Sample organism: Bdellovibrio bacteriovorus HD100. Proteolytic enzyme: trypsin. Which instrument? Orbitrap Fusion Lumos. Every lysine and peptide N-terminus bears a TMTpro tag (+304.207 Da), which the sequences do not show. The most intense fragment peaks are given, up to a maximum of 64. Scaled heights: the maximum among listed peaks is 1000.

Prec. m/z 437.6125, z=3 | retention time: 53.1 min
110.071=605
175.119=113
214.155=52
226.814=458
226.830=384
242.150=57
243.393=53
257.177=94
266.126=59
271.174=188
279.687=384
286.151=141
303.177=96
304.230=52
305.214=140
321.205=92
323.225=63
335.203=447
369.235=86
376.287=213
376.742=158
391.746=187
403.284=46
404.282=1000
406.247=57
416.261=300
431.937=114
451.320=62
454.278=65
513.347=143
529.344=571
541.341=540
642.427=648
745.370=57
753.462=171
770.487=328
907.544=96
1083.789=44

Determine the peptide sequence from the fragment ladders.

For the precursor at m/z 437.6125 in charge state 3+, the neutral mass is 1309.816 Da.

y ions in order from the C-terminus, measured from water plus a proton (19.018):
y1 175.119: +156.101 = R
y2 303.177: +128.058 = Q
y3 416.261: +113.084 = L/I
y4 529.344: +113.083 = L/I
y5 642.427: +113.083 = L/I
y6 770.487: +128.060 = Q
y7 907.544: +137.057 = H
Difference between MH+ and the last y ion: 403.28 = V with the terminal +304.21

From the N-terminus, the b series, with one proton (1.007) as its origin:
b1 404.282: +403.275 = V with the terminal +304.21
b2 541.341: +137.059 = H

VHQLLLQR matches; calculated mass 1309.815 Da. Caveat: nothing in these steps tells L from I.

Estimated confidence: 99%
Peaks accounted for: immonium H 110.071 | y1 175.119 | internal QL-CO 214.155 | internal QL 242.150 | internal HQ 266.126 | b2(2+) 271.174 | y2-NH3 286.151 | y2 303.177 | intact tag 305.214 | b3(2+) 335.203 | a1 376.287 | b4(2+) 391.746 | b1 404.282 | y3 416.261 | p-NH3(3+) 431.937 | y7(2+) 454.278 | a2 513.347 | y4 529.344 | b2 541.341 | y5 642.427 | y6-NH3 753.462 | y6 770.487 | y7 907.544